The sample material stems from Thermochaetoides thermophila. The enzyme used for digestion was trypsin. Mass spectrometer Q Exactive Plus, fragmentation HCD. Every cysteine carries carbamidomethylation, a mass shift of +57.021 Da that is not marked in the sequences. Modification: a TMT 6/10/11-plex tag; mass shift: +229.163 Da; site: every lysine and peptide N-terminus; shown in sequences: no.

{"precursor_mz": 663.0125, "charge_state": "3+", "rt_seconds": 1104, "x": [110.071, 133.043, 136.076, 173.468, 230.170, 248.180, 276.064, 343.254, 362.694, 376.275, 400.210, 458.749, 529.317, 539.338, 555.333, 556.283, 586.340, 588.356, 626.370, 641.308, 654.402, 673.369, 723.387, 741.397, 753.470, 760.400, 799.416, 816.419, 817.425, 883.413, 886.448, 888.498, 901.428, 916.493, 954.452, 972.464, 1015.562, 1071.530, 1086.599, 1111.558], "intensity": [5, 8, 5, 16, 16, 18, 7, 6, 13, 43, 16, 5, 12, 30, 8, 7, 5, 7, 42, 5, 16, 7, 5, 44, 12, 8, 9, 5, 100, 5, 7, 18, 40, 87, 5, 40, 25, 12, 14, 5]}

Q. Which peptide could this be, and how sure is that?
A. IADGSSGVVACDSYK - 99%

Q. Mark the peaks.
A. 133.043: imm(C(cam)), 136.076: imm(Y), 230.170: intact tag, 276.064: int(CD), 343.254: b1, 376.275: y1, 529.317: b3, 539.338: y2, 586.340: b4, 626.370: y3, 673.369: b5, 723.387: y4-H2O, 741.397: y4, 760.400: b6, 799.416: b7-H2O, 817.425: b7, 883.413: y5-H2O, 888.498: a8, 901.428: y5, 916.493: b8, 954.452: y6-H2O, 972.464: y6, 1015.562: b9, 1071.530: y7, 1086.599: b10

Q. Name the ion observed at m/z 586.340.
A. The peak at m/z 586.340 is assigned to b4, which represents the first 4 residues (IADG), charge 1+.

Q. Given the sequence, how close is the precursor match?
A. Error +1.1 ppm vs. calculated m/z 663.0117.